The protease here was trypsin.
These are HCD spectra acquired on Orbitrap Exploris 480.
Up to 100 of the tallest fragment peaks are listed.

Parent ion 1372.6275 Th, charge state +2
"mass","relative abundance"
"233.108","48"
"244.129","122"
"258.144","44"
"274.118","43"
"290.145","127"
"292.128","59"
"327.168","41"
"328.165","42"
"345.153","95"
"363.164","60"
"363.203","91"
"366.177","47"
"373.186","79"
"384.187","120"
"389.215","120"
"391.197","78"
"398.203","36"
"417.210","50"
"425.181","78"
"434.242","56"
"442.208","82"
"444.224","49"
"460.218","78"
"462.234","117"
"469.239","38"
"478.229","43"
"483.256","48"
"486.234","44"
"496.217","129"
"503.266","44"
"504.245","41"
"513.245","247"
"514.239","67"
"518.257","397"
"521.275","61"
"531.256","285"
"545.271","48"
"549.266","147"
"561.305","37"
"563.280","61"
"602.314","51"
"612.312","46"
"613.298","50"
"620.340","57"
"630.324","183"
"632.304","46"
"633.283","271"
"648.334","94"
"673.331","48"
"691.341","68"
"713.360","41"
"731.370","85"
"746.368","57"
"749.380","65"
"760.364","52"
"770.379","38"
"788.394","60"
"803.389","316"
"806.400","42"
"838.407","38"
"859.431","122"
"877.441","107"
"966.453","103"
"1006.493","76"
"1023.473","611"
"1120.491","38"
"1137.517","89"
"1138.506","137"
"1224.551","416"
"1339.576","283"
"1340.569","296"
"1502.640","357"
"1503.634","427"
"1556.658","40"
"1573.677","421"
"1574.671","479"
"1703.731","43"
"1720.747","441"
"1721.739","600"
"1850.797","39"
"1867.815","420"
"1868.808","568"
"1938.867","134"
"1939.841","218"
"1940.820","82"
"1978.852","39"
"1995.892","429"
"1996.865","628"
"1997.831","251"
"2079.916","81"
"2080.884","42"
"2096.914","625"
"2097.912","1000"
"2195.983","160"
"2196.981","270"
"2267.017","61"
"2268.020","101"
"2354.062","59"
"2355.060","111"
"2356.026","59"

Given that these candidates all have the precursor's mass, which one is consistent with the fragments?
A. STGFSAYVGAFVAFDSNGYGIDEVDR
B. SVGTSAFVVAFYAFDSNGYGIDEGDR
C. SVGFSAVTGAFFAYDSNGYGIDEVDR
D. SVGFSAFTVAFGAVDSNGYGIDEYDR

Answer: C

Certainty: 99%
Fragment matches: 2097.912 = y19 isotope, 2096.914 = y19, 1023.473 = y9, 1721.739 = y15 isotope, 1868.808 = y16 isotope, 1574.671 = y14 isotope, 1720.747 = y15, 1503.634 = y13 isotope, 1573.677 = y14, 1867.815 = y16, 1224.551 = y11, 518.257 = y4, 1502.640 = y13, 803.389 = y7, 1340.569 = y12 isotope, 531.256 = b6-H2O, 1339.576 = y12, 633.283 = y5, 2196.981 = y20 isotope, 630.324 = b7-H2O, 2195.983 = y20, 549.266 = b6, 1938.867 = y17, 290.145 = y2, 244.129 = b3, 859.431 = b10-H2O, 389.215 = y3, 2355.060 = y22 isotope, 877.441 = b10, 966.453 = y8, 2268.020 = y21 isotope, 648.334 = b7, 363.203 = a4, 1137.517 = y10, 731.370 = b8-H2O, 373.186 = b4-H2O, 460.218 = b5-H2O, 391.197 = b4, 1006.493 = b11-H2O, 749.380 = b8, 2267.017 = y21, 521.275 = a6, 788.394 = b9-H2O, 363.164 = GFSA internal, 2354.062 = y22, 2356.026 = b23, 292.128 = GFS internal, 746.368 = y6, 620.340 = a7, 258.144 = SAV internal, 274.118 = GFS-H2O internal, 478.229 = b5, 1703.731 = y15-NH3, 806.400 = b9, 1556.658 = y14-NH3, 1850.797 = y16-NH3, 1978.852 = y18-NH3, 1120.491 = y10-NH3